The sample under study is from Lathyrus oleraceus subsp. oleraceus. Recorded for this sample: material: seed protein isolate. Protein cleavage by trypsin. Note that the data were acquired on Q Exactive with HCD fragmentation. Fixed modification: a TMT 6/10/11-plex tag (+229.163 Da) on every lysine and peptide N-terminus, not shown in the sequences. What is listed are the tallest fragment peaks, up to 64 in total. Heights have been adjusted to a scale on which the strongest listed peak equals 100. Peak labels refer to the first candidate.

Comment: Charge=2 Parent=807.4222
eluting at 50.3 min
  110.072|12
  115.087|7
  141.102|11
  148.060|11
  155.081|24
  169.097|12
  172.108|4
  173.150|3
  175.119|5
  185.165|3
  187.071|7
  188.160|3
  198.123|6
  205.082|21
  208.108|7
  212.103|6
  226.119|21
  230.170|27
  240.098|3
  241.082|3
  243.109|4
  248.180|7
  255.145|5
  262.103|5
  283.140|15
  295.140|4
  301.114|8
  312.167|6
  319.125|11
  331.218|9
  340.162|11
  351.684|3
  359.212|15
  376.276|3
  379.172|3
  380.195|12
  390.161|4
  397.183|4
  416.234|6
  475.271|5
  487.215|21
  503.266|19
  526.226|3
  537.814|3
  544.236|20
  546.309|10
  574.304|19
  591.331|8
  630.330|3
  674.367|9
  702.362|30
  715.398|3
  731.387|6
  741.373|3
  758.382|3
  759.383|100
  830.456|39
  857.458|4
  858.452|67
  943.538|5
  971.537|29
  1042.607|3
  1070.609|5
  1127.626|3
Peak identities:
148.060,y1 +E
205.082,y2 +G
262.103,y3 +G
319.125,y4 +G
390.161,y5 +A
487.215,y6 +P
544.236,y7 +G
359.212,b1 +E
416.234,b2 +G
503.266,b3 +S
574.304,b4 +A
702.362,b5 +Q
759.383,b6 +G
858.452,b7 +V
971.537,b8 +L
1070.609,b9 +V
1127.626,b10 +G
187.071,y2-H2O
301.114,y4-H2O
526.226,y7-H2O
741.373,b6-H2O
331.218,a1
475.271,a3
546.309,a4
674.367,a5
731.387,a6
830.456,a7
943.538,a8
1042.607,a9
141.102,int. PA-CO
155.081,int. GP
169.097,int. PA
226.119,int. GPA
243.109,int. AGGG
283.140,int. GPAG
340.162,int. PAGGG
230.170,tag ion
Matches:
* EGSAQGVLVGPAGGGE [99%]
Mods: only the fixed ones; Chemical formula: C65[13C]4H113N18[15N]O25; Theoretical neutral mass: 1612.8260 Da; Precursor mass error: +2.4 ppm; Protein: Prefoldin subunit 2 (KIW84_056311, A0A9D4WZ13); Residues: 169-184; Protein's organism: Pisum sativum; Precursor neutral mass: 1612.830 Da; Order not shown by the fragments: none